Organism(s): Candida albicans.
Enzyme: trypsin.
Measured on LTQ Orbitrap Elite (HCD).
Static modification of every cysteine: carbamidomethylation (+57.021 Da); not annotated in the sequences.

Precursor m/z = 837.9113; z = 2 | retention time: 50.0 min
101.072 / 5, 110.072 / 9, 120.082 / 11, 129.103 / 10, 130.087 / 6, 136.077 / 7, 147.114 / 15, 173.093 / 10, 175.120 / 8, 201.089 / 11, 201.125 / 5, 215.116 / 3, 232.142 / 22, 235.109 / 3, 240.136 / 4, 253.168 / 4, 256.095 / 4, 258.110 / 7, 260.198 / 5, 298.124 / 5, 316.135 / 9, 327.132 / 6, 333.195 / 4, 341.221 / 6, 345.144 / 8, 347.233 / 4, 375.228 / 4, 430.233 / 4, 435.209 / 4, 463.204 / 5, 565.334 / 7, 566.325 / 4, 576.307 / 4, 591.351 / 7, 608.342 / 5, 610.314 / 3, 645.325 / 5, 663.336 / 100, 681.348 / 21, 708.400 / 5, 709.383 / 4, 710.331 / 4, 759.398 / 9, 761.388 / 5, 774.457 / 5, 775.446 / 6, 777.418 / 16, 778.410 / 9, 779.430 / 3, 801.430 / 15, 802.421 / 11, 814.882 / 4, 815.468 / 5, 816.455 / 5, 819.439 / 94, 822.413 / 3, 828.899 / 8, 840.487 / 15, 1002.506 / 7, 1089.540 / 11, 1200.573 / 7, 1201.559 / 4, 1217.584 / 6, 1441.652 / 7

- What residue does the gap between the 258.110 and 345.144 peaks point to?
  The separation is 87.034, consistent with serine (S) at residue mass 87.032.

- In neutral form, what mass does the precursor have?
  With 1.00728 as the proton mass, (m/z − 1.00728) × 2 = 1673.808 Da.

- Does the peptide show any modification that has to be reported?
  No, none to report.

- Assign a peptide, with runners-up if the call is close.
  AEGSLQSGEAHNFSIK
Probability correct: 99%

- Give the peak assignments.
  y(1): 147.114
b(2): 201.089
y(10): 1089.540
immonium F: 120.082
y(1)-H2O: 129.103
a(2): 173.093
immonium H: 110.072
parent-H2O^2+: 828.899
b(4): 345.144
y(11)-NH3: 1200.573
y(9): 1002.506
b(3): 258.110
y(11): 1217.584
b(4)-H2O: 327.132
y(1)-NH3: 130.087
immonium Q: 101.072
y(5): 608.342
y(2): 260.198
y(3): 347.233

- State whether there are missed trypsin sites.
  No site was missed.

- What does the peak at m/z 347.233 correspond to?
  Peak at m/z 347.233, assigned y(3): the last 3 residues (SIK), charge 1+.

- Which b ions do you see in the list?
  b2, b3 and b4.